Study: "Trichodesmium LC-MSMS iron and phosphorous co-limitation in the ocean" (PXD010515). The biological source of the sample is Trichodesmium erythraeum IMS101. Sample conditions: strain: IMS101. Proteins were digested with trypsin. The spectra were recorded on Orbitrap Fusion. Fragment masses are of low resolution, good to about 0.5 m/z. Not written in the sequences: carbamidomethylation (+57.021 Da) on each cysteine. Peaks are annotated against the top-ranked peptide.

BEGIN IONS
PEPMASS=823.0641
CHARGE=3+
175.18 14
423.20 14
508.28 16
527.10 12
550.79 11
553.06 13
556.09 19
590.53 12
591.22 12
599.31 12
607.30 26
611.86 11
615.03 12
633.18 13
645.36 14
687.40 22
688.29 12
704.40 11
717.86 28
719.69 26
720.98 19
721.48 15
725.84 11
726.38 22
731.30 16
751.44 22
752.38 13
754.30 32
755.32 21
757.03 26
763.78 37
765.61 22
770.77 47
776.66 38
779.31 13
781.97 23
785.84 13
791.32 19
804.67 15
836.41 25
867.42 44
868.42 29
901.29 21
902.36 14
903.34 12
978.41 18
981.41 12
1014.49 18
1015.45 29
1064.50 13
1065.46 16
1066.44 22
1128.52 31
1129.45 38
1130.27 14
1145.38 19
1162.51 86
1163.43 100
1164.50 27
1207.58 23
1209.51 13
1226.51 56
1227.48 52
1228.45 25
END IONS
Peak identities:
- 1226.51: y(11)
- 1227.48: y(11) 13C
- 867.42: b(8)
- 1129.45: y(10)
- 754.30: b(7)
- 1128.52: b(10)
- 868.42: b(8) 13C
- 607.30: y(5) or b(6)
- 726.38: a(7)
- 1014.49: b(9)
- 175.18: y(1)
- 1130.27: y(10) 13C
- 1209.51: y(11)-NH3
- 704.40: b(13)-H2O²⁺
Plausible peptides:
  IAVAHDFIM(+15.99)NLPSGYNTM(+15.99)VGER, 90%
Intensity explained: 27%; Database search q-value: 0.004; Protein: Cyclic nucleotide-regulated ABC bacteriocin/lantibiotic exporters (Tery_1352, Q116A9); Organism: Trichodesmium erythraeum; Observed mass: 2466.170 Da